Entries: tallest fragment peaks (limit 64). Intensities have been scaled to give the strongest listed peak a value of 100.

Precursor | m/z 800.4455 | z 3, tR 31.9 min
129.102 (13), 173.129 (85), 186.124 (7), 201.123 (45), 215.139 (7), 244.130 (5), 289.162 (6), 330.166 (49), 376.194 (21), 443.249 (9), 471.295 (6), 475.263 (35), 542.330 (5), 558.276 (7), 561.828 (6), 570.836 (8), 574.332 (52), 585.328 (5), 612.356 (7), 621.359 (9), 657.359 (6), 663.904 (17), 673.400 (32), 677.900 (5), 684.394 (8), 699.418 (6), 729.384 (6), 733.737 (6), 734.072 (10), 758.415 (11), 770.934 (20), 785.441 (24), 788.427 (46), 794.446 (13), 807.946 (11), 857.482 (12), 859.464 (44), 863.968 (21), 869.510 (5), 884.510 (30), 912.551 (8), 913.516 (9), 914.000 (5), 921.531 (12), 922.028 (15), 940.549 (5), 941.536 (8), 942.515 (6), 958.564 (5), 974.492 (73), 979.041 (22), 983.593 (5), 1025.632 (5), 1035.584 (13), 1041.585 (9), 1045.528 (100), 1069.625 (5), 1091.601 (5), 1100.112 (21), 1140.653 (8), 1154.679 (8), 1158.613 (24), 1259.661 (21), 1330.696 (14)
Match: SIEIDKVVGKATIADADVVVSGGR
Probability correct: 99%
Alternative assignments: none
Modifications: none
Precursor mass error: +3.3 ppm
Bonds covered: 20 of 23
Protein match: Electron transfer flavoprotein alpha subunit (Celly_1954, F0RD75)
Stretches of unproven order: S1-I2, G22-R24
Peak labels: 289.162 [y3]; 376.194 [y4]; 475.263 [y5]; 574.332 [y6]; 673.400 [y7]; 788.427 [y8]; 859.464 [y9]; 974.492 [y10]; 1045.528 [y11]; 1158.613 [y12]; 1259.661 [y13]; 1330.696 [y14]; 758.415 [y16^2]; 807.946 [y17^2]; 857.482 [y18^2]; 921.531 [y19^2]; 979.041 [y20^2]; 1035.584 [y21^2]; 1100.112 [y22^2]; 733.737 [y22^3]; 201.123 [b2]; 330.166 [b3]; 443.249 [b4]; 558.276 [b5]; 785.441 [b7]; 884.510 [b8]; 941.536 [b9]; 1069.625 [b10]; 570.836 [b11^2]; 621.359 [b12^2]; 677.900 [b13^2]; 770.934 [b15^2]; 863.968 [b17^2]; 1091.601 [y22-17^2]; 561.828 [b11-18^2]; 612.356 [b12-18^2]; 173.129 [a2]; 794.446 [prec-18^3]; 186.124 [internal-GK]; 215.139 [internal-TI]; 244.130 [internal-DK]; 734.072 [y22^3 isotope]; 922.028 [y19^2 isotope]

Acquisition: The study's record names Cellulophaga lytica and Pseudosulfitobacter pseudonitzschiae. Digestion protease: trypsin. Fragment spectra were generated by HCD and measured on Orbitrap Exploris 480.